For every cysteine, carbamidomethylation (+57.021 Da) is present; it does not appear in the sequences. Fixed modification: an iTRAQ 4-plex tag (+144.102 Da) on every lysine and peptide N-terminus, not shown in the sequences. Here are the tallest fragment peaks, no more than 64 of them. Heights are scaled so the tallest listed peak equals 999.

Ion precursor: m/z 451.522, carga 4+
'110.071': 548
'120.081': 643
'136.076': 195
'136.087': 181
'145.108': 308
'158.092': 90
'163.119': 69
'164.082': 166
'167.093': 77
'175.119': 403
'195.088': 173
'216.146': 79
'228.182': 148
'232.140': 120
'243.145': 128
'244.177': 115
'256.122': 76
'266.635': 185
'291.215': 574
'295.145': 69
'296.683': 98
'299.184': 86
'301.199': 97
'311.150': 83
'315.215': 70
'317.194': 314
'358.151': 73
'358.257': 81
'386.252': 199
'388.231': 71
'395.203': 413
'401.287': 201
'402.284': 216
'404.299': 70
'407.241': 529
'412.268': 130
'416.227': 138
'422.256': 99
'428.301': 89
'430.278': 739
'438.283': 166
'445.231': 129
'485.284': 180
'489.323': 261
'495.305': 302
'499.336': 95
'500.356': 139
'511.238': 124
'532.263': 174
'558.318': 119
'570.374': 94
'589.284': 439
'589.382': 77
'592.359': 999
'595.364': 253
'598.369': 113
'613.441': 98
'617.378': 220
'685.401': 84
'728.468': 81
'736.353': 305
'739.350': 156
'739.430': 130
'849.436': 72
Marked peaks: 592.36 -> y4; 430.28 -> b3; 120.08 -> imm F; 291.22 -> y1; 317.19 -> b2; 145.11 -> intact tag; 495.31 -> y3; 489.32 -> y6^2; 595.36 -> y8^2; 402.28 -> a3; 485.28 -> int. PDK; 438.28 -> y2; 412.27 -> b3-18; 598.37 -> int. PDKL; 296.68 -> y4^2; 299.18 -> b2-18; 216.15 -> b1
Candidate: ATLPSPDKLPGFK
Match confidence: 99%
Mods: only the fixed ones; Monoisotopic mass: 1802.0667 Da; Intensity explained: 42%; Bond coverage: 9 of 12; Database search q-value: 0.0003; From protein: Ubiquitin-like modifier-activating enzyme 1 (Uba1, Q02053); Location: 831-843; Protein's organism: Mus musculus; Order taken from the database: P4-S5, P6-D7, K8-L9

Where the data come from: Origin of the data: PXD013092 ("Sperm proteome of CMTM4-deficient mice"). In terms of species, the sample is from Mus musculus. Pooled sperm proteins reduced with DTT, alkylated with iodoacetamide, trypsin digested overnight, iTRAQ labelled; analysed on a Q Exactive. Recorded for this sample: material: sperm; itraq mix: Cmtm4 knockout and wild type. Enzyme: trypsin. The mass spectrometer used for acquisition was Q Exactive.